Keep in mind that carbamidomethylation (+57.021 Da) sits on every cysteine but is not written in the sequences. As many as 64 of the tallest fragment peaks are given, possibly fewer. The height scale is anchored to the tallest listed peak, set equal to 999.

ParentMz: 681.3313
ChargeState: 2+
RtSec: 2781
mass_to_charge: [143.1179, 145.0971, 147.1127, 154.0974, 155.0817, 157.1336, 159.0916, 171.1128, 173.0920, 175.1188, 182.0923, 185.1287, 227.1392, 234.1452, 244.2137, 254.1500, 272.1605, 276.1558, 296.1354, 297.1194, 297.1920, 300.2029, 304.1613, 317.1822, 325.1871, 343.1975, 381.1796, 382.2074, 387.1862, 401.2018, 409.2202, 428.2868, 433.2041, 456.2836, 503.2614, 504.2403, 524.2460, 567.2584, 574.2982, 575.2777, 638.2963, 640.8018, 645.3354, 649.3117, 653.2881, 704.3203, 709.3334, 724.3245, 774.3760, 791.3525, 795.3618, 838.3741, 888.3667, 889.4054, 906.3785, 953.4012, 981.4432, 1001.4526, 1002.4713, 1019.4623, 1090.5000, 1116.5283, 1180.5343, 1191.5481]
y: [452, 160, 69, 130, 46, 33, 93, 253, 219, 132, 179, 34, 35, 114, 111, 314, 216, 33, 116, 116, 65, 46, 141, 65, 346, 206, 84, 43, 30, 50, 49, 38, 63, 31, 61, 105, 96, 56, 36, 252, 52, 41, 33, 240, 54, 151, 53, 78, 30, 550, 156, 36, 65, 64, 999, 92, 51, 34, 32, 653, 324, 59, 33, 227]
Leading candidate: GITALDSEAAEER (prob. 99%)
Mods: none; Elemental formula: C55H92N16O24; Calculated mass: 1360.6470 Da; Error: +0.7 ppm; Matched intensity: 69%; Source protein: Adhesin 112 (EhADH112) (EHI_181220, A0A8U0WNY2); Residues: 437-449; Neutral mass: 1360.648 Da
Annotated peaks: 143.1179 (a2+), 145.0971 (internal-TA-CO), 155.0817 (internal-TA-H2O), 157.1336 (internal-AL-CO), 171.1128 (b2+), 173.0920 (internal-TA), 175.1188 (y1+), 185.1287 (internal-AL), 254.1500 (b3-H2O+), 272.1605 (b3+), 304.1613 (y2+), 325.1871 (b4-H2O+), 343.1975 (b4+), 387.1862 (internal-ALDS), 401.2018 (internal-TALD), 428.2868 (a5+), 433.2041 (y3+), 456.2836 (b5+), 504.2403 (y4+), 575.2777 (y5+), 704.3203 (y6+), 791.3525 (y7+), 888.3667 (y8-H2O+), 906.3785 (y8+), 1001.4526 (y9-H2O+), 1019.4623 (y9+), 1090.5000 (y10+), 1191.5481 (y11+)

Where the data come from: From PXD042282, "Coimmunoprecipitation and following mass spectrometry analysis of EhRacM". organism=Entamoeba histolytica HM-1:IMSS. Recorded for this sample: strain: HM-1:IMSS; material: trophozoites; genotype: HA-EhRacM overexpression; treatment: DSP crosslinking; medium: BIS medium; extract: anti-HA co-immunoprecipitation eluate. The digesting enzyme was trypsin. Which instrument? Orbitrap Fusion Lumos.